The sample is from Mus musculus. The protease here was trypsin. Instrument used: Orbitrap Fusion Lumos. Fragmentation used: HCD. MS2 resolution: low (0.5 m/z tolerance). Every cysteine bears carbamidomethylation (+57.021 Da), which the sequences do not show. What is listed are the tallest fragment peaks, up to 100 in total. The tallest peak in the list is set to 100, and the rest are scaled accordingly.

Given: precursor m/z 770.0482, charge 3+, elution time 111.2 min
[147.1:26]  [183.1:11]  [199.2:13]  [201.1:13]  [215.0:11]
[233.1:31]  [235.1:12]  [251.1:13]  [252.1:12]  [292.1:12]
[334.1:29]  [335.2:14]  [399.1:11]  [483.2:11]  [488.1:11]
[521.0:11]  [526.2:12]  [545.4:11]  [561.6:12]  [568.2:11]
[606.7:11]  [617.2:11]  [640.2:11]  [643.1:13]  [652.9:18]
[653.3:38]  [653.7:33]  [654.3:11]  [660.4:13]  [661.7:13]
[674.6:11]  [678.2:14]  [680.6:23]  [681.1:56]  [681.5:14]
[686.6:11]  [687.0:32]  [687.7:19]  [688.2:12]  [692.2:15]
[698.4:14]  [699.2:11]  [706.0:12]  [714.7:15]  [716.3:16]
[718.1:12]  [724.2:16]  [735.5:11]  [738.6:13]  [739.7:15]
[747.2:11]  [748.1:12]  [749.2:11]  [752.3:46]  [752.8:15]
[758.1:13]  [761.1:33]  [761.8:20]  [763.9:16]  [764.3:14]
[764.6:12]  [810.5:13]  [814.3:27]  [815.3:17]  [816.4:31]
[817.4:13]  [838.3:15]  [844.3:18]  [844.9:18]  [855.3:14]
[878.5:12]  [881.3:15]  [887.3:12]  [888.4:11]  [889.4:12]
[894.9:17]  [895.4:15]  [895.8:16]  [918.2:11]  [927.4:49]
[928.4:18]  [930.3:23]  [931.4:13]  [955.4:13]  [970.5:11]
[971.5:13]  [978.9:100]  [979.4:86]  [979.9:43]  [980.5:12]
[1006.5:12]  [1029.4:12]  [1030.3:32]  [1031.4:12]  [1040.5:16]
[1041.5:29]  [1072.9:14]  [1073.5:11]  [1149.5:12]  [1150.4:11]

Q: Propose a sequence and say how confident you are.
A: YSTPATLEQNYIICELHQK (prob. 0.99)

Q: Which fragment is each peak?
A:
147.1: y1+
251.1: b2+
653.3: y16+++
687.0: y17+++
748.1: b13++
814.3: y6+
815.3: y6+ isotope
844.3: y13++
894.9: y14++
927.4: y7+
928.4: y7+ isotope
930.3: y15++
978.9: y16++
1029.4: y17++
1040.5: y8+

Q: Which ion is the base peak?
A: The signal at m/z 978.9 corresponds to y16++, namely the last 16 residues (PATLEQNYIICELHQK), charge 2+.

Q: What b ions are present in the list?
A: b2 and b13.

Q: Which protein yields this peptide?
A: Probable ATP-dependent RNA helicase DDX10 (Ddx10, Q80Y44), residues 282 to 300.

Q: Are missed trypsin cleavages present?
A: None.